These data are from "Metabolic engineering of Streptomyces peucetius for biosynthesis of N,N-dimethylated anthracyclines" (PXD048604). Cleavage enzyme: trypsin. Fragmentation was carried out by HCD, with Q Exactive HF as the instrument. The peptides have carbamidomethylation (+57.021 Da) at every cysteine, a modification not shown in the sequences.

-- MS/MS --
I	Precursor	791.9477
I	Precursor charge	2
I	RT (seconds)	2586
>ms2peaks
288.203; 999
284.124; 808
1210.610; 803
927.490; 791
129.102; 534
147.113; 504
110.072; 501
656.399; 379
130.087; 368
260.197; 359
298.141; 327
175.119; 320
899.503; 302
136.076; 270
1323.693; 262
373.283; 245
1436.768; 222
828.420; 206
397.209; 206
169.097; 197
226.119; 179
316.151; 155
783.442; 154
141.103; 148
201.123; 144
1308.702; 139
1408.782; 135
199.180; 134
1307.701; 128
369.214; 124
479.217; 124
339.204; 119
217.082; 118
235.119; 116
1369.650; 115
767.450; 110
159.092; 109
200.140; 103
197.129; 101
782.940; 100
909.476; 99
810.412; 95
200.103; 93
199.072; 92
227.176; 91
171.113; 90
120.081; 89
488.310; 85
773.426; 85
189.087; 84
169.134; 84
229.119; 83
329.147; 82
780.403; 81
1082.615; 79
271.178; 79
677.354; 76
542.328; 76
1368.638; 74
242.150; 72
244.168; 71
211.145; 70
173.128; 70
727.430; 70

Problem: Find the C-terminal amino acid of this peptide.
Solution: K, that is, lysine.

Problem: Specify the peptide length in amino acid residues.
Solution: It has 15 residues.

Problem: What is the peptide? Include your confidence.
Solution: EREVVAGSVPADLLK 0.98

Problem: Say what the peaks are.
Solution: internal PAD 284.124, b12 1210.610, b9 927.490, y1-H2O 129.102, y1 147.113, y6 656.399, y1-NH3 130.087, y2 260.197, a9 899.503, b13 1323.693, y3 373.283, b14 1436.768, b8 828.420, internal PADL 397.209, prec-NH3 2+ 783.442, a14 1408.782, prec-H2O 2+ 782.940, b9-H2O 909.476, b8-H2O 810.412, y4 488.310, y14 2+ 727.430

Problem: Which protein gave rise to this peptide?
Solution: C4-type zinc ribbon domain-containing protein (OGH68_10120, A0ABY6IJV6), residues 170 to 184.